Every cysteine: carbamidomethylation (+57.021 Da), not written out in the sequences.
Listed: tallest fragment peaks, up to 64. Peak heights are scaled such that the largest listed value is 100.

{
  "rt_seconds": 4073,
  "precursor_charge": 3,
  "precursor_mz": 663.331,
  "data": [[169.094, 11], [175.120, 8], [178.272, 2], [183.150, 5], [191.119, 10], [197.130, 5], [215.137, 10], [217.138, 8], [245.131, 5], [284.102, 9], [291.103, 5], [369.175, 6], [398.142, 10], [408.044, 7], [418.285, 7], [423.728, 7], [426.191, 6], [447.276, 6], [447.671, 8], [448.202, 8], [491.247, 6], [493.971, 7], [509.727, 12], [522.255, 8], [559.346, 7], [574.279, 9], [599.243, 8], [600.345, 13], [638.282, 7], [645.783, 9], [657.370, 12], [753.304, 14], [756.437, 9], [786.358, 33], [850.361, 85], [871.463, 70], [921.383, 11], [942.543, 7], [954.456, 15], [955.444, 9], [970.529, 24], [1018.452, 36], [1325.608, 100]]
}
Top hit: KGFIGPGVDVPAPDM(ox)GTGEK
Estimated probability: 99%
Calculated monoisotopic mass: 1986.9721 Da; Intensity explained: 56%; Cleavages seen: 10 of 19; Source protein: glutamate dehydrogenase [NAD(P)(+)] (g.38280, A0A1B6EWB4); Residues: 198-217; Observed mass: 1986.971 Da; Residues the ladder does not order: K1-P6, G16-K20
Assignments: 169.094 (b2-NH3); 197.130 (int VP); 369.175 (int PGVD); 491.247 (y5); 509.727 (y10^2); 574.279 (y6-CH4SO); 600.345 (b6); 638.282 (y6); 657.370 (b7); 753.304 (y7); 756.437 (b8); 786.358 (y8-CH4SO); 850.361 (y8); 871.463 (b9); 921.383 (y9); 942.543 (a10); 970.529 (b10); 1018.452 (y10)

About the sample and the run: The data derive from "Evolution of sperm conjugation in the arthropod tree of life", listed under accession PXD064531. Sample conditions: organism: Cuerna striata; material: spermatostyles (pooled from several males); extract: SDS-PAGE gel slice, in-gel tryptic digest; fraction: gel slice 3. Protease used: trypsin. Instrument = Orbitrap Fusion Lumos.